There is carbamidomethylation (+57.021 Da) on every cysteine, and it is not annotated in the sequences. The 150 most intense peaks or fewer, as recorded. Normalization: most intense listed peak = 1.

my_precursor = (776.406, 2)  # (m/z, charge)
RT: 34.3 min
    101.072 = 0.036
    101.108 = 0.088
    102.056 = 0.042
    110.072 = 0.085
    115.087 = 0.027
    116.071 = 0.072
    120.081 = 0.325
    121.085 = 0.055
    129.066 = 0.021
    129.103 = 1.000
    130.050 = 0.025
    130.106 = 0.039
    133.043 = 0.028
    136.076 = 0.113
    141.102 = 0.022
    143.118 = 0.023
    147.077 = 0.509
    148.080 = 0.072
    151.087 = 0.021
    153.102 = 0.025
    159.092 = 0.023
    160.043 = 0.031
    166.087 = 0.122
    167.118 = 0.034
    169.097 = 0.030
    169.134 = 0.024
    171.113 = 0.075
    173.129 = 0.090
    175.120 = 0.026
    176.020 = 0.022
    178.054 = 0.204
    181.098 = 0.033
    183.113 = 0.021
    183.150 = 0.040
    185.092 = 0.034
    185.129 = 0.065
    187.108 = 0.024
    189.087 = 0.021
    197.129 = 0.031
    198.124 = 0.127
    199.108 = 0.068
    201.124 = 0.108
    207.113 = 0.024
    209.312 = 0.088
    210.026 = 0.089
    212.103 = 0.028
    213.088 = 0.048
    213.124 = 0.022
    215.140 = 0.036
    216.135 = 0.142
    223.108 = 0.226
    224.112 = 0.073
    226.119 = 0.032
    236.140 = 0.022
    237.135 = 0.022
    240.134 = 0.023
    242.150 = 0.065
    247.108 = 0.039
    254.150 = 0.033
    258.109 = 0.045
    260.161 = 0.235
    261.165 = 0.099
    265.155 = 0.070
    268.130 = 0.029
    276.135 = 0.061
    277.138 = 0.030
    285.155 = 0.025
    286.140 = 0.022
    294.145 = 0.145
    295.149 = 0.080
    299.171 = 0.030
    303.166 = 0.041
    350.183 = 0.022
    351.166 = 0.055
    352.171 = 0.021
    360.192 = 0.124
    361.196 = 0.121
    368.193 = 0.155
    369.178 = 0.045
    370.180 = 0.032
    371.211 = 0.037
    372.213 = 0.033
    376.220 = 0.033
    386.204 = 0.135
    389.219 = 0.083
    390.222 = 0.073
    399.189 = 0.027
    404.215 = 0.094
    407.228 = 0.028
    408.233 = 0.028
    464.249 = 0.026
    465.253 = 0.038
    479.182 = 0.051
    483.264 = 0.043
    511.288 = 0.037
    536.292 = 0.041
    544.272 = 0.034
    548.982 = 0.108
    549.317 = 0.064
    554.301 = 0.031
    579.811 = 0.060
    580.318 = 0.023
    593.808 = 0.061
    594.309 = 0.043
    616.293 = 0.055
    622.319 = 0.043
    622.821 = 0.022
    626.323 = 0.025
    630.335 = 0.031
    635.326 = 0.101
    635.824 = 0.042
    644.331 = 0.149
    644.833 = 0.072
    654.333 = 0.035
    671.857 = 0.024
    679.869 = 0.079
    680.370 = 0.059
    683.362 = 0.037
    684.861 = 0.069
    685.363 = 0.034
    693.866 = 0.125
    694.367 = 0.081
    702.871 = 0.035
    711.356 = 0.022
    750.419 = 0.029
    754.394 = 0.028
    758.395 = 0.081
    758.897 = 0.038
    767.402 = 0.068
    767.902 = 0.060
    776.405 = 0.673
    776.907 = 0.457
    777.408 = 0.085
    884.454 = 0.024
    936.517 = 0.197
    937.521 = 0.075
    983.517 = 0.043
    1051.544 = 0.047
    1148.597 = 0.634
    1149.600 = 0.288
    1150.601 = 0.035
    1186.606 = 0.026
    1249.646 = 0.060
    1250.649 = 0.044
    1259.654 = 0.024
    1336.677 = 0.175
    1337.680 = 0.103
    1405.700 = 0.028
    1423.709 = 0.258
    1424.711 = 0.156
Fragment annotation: 101.108 a1+; 102.056 immonium E; 120.081 immonium F; 121.085 immonium F M+1; 166.087 y1+; 198.124 b2-H2O+; 199.108 b2-NH3+; 216.135 b2+; 265.155 y2+; 285.155 b3-H2O+; 286.140 b3-NH3+; 303.166 b3+; 376.220 a4+; 386.204 b4-H2O+; 399.189 internal-PDSV; 404.215 b4+; 544.272 b10++; 593.808 b11++; 594.309 b11++ M+1; 616.293 b6+; 635.326 b12-H2O++; 635.824 b12-H2O++ M+1; 644.331 b12++; 644.833 b12++ M+1; 684.861 b13-H2O++; 685.363 b13-H2O++ M+1; 693.866 b13++; 694.367 b13++ M+1; 750.419 y6+; 767.402 precursor-H2O++; 767.902 precursor-H2O++ M+1; 776.405 precursor++; 776.907 precursor++ M+1; 777.408 precursor++ M+2; 936.517 y8+; 937.521 y8+ M+1; 1051.544 y9+; 1148.597 y10+; 1149.600 y10+ M+1; 1150.601 y10+ M+2; 1186.606 b11+; 1249.646 y11+; 1250.649 y11+ M+1; 1336.677 y12+; 1337.680 y12+ M+1; 1405.700 y13-H2O+; 1423.709 y13+; 1424.711 y13+ M+1
Interpretation: KSSTPDSVREVTVF - near certain
Modified residues: none
Formula: C67H110N18O24
Calculated mass: 1550.7940 Da
Specificity: one end was not made by the enzyme

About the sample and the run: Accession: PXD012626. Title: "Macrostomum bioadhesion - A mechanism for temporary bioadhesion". The sample comes from Macrostomum lignano. The sample: strain: DV1; material: tail tissue; extract: deglycosylated. Protease: Lys-N. The measurements used Q Exactive as the mass spectrometer and HCD for fragmentation.